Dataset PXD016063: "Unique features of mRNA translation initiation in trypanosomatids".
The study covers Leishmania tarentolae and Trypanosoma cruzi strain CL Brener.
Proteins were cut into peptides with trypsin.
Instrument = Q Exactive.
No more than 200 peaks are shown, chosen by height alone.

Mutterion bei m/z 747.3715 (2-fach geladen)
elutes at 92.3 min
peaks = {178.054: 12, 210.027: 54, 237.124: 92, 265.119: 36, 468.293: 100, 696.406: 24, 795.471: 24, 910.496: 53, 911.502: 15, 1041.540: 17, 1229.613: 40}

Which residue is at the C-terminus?
R = arginine.

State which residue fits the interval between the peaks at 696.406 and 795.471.
For a gap of 99.065, the match is valine (V), with residue mass 99.068.

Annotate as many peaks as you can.
468.293 y4, 696.406 y6, 795.471 y7, 910.496 y8, 1041.540 y9, 1229.613 y11, 265.119 b2, 237.124 a2, 911.502 y8 iso1

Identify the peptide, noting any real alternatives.
TYSTMDVVEPPVR
Confidence: 99%